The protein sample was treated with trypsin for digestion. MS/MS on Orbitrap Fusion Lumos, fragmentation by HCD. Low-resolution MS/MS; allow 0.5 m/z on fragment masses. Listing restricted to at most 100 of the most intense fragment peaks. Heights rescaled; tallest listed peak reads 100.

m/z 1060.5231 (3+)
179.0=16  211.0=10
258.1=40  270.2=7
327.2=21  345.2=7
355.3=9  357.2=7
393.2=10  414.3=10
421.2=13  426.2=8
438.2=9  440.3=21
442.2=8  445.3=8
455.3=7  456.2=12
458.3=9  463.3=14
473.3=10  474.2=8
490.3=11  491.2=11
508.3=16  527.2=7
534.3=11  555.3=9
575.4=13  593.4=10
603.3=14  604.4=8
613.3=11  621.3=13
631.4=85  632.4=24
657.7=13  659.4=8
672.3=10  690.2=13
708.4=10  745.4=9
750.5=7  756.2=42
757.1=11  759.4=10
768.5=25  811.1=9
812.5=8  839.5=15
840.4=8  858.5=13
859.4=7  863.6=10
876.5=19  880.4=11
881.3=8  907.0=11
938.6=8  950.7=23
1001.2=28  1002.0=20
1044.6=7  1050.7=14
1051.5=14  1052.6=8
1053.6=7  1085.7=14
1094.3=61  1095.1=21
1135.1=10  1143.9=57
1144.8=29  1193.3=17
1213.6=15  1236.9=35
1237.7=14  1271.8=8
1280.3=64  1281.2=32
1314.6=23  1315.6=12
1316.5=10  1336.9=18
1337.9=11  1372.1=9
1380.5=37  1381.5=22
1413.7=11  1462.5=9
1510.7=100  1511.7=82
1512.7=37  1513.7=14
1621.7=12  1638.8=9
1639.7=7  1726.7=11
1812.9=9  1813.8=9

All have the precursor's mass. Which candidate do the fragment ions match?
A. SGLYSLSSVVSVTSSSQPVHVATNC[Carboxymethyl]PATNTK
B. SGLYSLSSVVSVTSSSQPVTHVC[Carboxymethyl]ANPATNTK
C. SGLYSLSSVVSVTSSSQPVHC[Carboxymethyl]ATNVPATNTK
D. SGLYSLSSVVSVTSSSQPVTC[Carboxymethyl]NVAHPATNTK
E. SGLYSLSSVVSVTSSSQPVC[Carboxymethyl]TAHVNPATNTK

Choose D, SGLYSLSSVVSVTSSSQPVTC[Carboxymethyl]NVAHPATNTK. Ion matches (b and y): 29 for A, 30 for B, 29 for C, 33 for D and 31 for E.

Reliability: almost certain, 99%
Peak annotations: 258.1: b3, 345.2: y3-NH3, 393.2: a4, 421.2: b4, 445.3: y4-H2O, 463.3: y4, 490.3: b5-H2O, 508.3: b5, 527.2: y10++, 534.3: y5, 603.3: b6-H2O, 613.3: y6-H2O, 621.3: b6, 631.4: y6, 632.4: y6 isotope, 708.4: b7, 750.5: y7-H2O, 756.2: y14++, 768.5: y7, 839.5: y8, 840.4: y8 isotope, 863.6: y16++, 876.5: b9-H2O, 907.0: y17++, 938.6: y9, 950.7: y18++, 1001.2: y19++, 1050.7: y20++, 1094.3: y21++, 1143.9: y22++, 1193.3: y23++, 1213.6: y11, 1236.9: y24++, 1280.3: y25++, 1314.6: y12, 1315.6: y12 isotope, 1336.9: y26++, 1380.5: y27++, 1413.7: y13, 1510.7: y14, 1511.7: y14 isotope, 1621.7: y15-NH3, 1638.8: y15, 1639.7: y15 isotope, 1812.9: y17, 1813.8: y17 isotope